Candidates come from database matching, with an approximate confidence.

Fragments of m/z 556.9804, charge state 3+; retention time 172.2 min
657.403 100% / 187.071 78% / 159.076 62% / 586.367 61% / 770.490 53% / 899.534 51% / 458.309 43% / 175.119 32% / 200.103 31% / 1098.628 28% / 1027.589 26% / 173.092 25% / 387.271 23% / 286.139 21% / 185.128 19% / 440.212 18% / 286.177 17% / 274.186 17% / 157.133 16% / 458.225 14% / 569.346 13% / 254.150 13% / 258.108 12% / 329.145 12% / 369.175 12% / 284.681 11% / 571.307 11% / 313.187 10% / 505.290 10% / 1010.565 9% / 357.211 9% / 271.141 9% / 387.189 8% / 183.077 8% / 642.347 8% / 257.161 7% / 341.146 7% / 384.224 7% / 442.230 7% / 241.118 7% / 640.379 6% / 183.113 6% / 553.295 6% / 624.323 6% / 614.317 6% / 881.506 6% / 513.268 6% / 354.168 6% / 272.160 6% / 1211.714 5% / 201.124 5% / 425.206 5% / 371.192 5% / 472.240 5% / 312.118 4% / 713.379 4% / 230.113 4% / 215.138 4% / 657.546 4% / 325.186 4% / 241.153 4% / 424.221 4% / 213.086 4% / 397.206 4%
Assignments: 657.403 (y6) | 187.071 (b2) | 159.076 (a2) | 586.367 (y5) | 770.490 (y7) | 899.534 (y8) | 458.309 (y4) | 175.119 (y1) | 200.103 (internal-AQ) | 1098.628 (y10) | 1027.589 (y9) | 173.092 (internal-TA) | 387.271 (y3) | 286.139 (b3) | 185.128 (internal-AL) | 440.212 (b5-H2O) | 286.177 (internal-TAL) | 274.186 (y2) | 157.133 (internal-AL-CO) | 458.225 (b5) | 569.346 (y5-NH3) | 254.150 (internal-AVT-H2O) | 258.108 (internal-QE) | 329.145 (internal-AQE) | 369.175 (b4-H2O) | 571.307 (b6) | 313.187 (internal-LAQ) | 505.290 (y9-H2O²⁺) | 1010.565 (y9-NH3) | 357.211 (internal-TALA) | 271.141 (internal-AQA) | 387.189 (b4) | 642.347 (b7) | 257.161 (y2-NH3) | 384.224 (internal-ALAQ) | 442.230 (internal-LAQE) | 640.379 (y6-NH3) | 183.113 (internal-VT-H2O) | 553.295 (b6-H2O) | 272.160 (internal-AVT) | 1211.714 (y11) | 201.124 (internal-VT) | 371.192 (internal-QEL) | 230.113 (internal-QE-CO)
Proposed peptide: DAVTALAQELAQAIVR (confidence 0.99)
PTMs: none
Formula: C72H125N21O24
Theoretical neutral mass: 1667.9206 Da
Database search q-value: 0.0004
Source protein: Arginine biosynthesis bifunctional protein ArgJ (argJ, Q1LIN7)
Position in protein: 261-276
Taxon: Cupriavidus metallidurans
Observed mass: 1667.919 Da
Residues the ladder does not order: D1-A2

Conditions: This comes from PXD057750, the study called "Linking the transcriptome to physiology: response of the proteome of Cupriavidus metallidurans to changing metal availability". Biological source: Cupriavidus metallidurans CH34. Enzymatic digestion was performed using trypsin. Acquisition: HCD on Orbitrap Exploris 480.